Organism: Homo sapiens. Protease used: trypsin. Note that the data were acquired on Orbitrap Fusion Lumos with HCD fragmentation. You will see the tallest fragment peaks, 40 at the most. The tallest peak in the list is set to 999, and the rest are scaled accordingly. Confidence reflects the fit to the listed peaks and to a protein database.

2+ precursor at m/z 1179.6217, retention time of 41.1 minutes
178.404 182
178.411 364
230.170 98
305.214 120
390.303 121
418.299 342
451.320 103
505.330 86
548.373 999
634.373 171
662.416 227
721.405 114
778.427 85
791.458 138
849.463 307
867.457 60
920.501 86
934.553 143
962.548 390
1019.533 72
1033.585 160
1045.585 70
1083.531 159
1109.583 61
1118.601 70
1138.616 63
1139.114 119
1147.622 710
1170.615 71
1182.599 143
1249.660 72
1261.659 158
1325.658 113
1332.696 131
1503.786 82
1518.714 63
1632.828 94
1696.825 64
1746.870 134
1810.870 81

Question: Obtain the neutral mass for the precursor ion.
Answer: Subtract 1.00728 from the m/z and multiply the result by 2: 2357.229 Da.

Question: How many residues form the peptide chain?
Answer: It contains 16 residues.

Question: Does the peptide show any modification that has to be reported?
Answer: Yes, modified as follows: a TMTpro tag on the N-terminus, oxidation on M8 and a TMTpro tag on K16.

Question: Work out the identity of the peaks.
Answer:
  451.320 y_1
  548.373 y_2
  662.416 y_3
  791.458 y_4
  920.501 y_5
  1033.585 y_6
  1249.660 y_8
  418.299 b_1
  505.330 b_2
  634.373 b_3
  721.405 b_4
  778.427 b_5
  849.463 b_6
  962.548 b_7
  1109.583 b_8
  1325.658 b_10
  1696.825 b_13
  1810.870 b_14
  1332.696 y_9-CH4SO
  1045.585 b_8-CH4SO
  1261.659 b_10-CH4SO
  1503.786 b_12-CH4SO
  1632.828 b_13-CH4SO
  1746.870 b_14-CH4SO
  390.303 a_1
  934.553 a_7
  1147.622 precursor-CH4SO^2
  1170.615 precursor-H2O^2
  305.214 cleaved tag

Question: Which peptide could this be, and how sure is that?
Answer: (tmtpro)-LSESGAIM(ox)TDLEENPK(tmtpro) (confidence 99%)

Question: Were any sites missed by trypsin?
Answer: No missed cleavages.